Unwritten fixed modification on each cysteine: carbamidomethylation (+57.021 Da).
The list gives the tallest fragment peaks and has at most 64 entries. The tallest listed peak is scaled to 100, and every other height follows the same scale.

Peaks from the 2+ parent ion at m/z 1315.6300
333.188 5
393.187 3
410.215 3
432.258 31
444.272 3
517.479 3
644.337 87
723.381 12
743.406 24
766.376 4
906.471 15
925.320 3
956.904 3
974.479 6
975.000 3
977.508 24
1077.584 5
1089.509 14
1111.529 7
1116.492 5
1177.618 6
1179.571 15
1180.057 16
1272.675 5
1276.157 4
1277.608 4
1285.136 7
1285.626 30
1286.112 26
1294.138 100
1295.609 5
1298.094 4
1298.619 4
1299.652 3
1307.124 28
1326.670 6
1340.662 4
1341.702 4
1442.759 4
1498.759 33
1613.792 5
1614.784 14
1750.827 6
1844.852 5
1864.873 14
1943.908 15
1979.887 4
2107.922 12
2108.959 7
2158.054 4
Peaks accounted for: [(333.188, "y3 +TGR"), (432.258, "y4 +V"), (644.337, "y6 +PD"), (743.406, "y7 +V"), (906.471, "y8 +Y"), (977.508, "y9 +A"), (1177.618, "y11 +TV"), (1340.662, "y12 +Y"), (1498.759, "y14 +GT"), (1613.792, "y15 +D"), (1750.827, "y16 +H"), (1864.873, "y17 +N"), (1979.887, "y18 +D"), (1179.571, "y21(2+) +HIQ"), (410.215, "b3 +[Carbamyl]-KTH"), (766.376, "b6 +IQD"), (393.187, "b3-NH3"), (1307.124, "prec-NH3(2+)")]
Shortlist:
1. [Carbamyl]-KTHIQDNHDGTYTVAYVPDVTGR [99%]
Chemical formula: C113H172N34O39
Theoretical neutral mass: 2629.2521 Da
Bonds covered: 15 of 22
Protein's organism: Homo sapiens
Observed mass: 2629.245 Da

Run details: Sample organism: Homo sapiens. Sequential extraction of vein tissue: 0.5 M NaCl, 0.08% SDS, 4 M guanidine hydrochloride; in-solution tryptic digest; nanoLC-MS/MS on Q Exactive Plus, data-dependent acquisition. Recorded for this sample: material: saphenous vein tissue; clinical group: varicose vein; extract: 4 M guanidine hydrochloride extract. The sample was digested using trypsin. Fragmented using HCD.